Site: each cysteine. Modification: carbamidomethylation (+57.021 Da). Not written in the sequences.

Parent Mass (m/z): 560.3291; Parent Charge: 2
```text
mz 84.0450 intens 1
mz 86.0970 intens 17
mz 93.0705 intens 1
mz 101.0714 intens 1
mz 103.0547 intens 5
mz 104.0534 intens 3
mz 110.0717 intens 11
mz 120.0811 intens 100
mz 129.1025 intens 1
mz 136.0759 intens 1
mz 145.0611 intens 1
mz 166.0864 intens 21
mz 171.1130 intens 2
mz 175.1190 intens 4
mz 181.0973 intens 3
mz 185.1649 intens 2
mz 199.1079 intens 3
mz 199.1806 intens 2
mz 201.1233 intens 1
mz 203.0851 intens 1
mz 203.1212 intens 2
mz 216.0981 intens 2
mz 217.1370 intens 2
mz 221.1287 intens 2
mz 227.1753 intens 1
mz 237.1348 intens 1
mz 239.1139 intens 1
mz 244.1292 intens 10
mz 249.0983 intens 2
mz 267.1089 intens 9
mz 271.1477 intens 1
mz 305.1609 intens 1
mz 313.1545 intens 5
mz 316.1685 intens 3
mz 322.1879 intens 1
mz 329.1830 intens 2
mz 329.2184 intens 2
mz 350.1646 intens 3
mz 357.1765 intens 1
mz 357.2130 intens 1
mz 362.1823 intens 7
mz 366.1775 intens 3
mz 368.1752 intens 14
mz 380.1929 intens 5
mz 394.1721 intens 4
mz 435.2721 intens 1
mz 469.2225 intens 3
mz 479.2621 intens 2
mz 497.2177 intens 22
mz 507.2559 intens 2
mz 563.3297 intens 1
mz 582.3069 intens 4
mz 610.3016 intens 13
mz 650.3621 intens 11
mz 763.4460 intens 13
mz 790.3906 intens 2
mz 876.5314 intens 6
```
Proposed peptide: SGVILSQLFR [0.99]
Mods: none
Mass error: -1.0 ppm
Intensity explained: 52%
Bonds covered: 8 of 9
Precursor neutral mass: 1118.644 Da
Identified fragments:
175.12 → y1
322.19 → y2
435.27 → y3
563.33 → y4
650.36 → y5
763.45 → y6
876.53 → y7
145.06 → b2
244.13 → b3
357.21 → b4
305.16 → y2-NH3
329.22 → a4
199.18 → internal IL-CO
201.12 → internal LS
216.10 → internal SQ
227.18 → internal IL
329.18 → internal LSQ
84.05 → immonium Q-NH3
86.10 → immonium L/I
101.07 → immonium Q
120.08 → immonium F

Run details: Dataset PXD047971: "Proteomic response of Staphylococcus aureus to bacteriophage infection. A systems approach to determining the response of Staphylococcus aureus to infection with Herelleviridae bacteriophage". The sample comes from Staphylococcus aureus. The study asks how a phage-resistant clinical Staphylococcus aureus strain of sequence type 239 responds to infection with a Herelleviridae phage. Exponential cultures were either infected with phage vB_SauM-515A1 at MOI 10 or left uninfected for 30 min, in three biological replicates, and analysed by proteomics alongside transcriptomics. The sample was digested using trypsin. What were the spectra measured on? Q Exactive HF.